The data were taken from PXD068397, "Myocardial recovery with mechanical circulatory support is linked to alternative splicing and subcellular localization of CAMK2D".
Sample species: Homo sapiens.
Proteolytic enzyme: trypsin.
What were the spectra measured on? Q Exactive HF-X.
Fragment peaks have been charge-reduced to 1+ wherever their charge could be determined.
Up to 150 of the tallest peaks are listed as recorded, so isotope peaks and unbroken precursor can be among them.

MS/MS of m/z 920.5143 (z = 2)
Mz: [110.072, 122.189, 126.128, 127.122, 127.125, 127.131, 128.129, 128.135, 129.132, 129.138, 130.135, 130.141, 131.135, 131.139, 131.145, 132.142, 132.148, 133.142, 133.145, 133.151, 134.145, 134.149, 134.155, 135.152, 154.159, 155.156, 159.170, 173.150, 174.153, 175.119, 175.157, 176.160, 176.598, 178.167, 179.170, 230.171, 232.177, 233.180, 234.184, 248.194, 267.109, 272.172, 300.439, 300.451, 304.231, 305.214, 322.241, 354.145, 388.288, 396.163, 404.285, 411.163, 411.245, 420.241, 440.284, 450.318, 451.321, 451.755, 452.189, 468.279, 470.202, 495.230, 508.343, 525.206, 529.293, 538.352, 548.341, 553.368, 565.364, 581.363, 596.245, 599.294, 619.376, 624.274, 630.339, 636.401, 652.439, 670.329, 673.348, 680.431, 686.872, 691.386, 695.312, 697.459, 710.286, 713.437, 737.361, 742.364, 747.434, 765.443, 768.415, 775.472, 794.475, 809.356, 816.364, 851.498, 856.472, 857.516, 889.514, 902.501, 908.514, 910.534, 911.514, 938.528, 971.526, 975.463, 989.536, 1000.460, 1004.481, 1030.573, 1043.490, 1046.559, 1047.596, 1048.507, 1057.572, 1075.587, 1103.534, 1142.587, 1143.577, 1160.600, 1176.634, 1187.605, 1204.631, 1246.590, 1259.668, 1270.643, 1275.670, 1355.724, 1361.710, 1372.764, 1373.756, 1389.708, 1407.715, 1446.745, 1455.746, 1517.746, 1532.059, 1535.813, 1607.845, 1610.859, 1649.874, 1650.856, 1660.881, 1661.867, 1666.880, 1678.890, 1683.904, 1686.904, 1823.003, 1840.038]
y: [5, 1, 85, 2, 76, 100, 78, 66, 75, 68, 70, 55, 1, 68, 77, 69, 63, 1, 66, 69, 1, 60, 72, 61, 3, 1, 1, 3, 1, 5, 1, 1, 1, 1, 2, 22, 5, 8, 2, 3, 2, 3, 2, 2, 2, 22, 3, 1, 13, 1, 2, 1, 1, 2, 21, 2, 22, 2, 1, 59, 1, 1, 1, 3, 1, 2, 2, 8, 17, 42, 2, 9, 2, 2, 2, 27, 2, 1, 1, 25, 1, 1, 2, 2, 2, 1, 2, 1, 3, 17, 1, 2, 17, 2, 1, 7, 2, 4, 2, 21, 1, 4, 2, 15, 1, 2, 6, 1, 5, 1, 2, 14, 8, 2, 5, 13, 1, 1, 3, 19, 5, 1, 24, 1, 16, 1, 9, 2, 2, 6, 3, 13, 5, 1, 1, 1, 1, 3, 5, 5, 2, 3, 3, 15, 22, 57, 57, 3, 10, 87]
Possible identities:
1) [+304.2071]-YIVNGSHEANK[+304.2071] - high
Mods: a TMTpro tag on the N-terminus and a TMTpro tag on K11; Theoretical neutral mass: 1839.0136 Da; Precursor error: +0.2 ppm; Bond coverage: 10 of 10; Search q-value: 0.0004; Source protein: Eukaryotic translation initiation factor 5 (EIF5, P55010); Protein's organism: Homo sapiens; Precursor neutral mass: 1839.014 Da
Assigned peaks: 110.072 [H immonium], 126.128 [tag reporter], 127.122 [tag reporter], 127.125 [tag reporter], 127.131 [tag reporter], 128.129 [tag reporter], 128.135 [tag reporter], 129.132 [tag reporter], 129.138 [tag reporter], 130.135 [tag reporter], 130.141 [tag reporter], 131.135 [tag reporter], 131.139 [tag reporter], 131.145 [tag reporter], 132.142 [tag reporter], 132.148 [tag reporter], 133.142 [tag reporter], 133.145 [tag reporter], 133.151 [tag reporter], 134.145 [tag reporter], 134.149 [tag reporter], 134.155 [tag reporter], 135.152 [tag reporter], 267.109 [internal-HE], 305.214 [whole tag], 354.145 [internal-SHE], 396.163 [internal-NGSH], 411.163 [internal-GSHE], 440.284 [a1], 451.321 [y1], 451.755 [y5^2], 452.189 [internal-HEAN], 468.279 [b1], 529.293 [b7-H2O^2], 548.341 [y2-NH3], 553.368 [a2], 565.364 [y2], 581.363 [b2], 619.376 [y3-NH3], 630.339 [y9^2], 636.401 [y3], 652.439 [a3], 680.431 [b3], 747.434 [y4-H2O], 765.443 [y4], 794.475 [b4], 851.498 [b5], 902.501 [y5], 910.534 [a6], 911.514 [precursor-H2O^2], 938.528 [b6], 971.526 [y6-H2O], 989.536 [y6], 1046.559 [y7], 1047.596 [a7], 1057.572 [b7-H2O], 1075.587 [b7], 1142.587 [y8-H2O], 1143.577 [y8-NH3], 1160.600 [y8], 1176.634 [a8], 1187.605 [b8-NH3], 1204.631 [b8], 1259.668 [y9], 1275.670 [b9], 1355.724 [y10-NH3], 1361.710 [a10], 1372.764 [y10], 1373.756 [y10 isotope], 1389.708 [b10]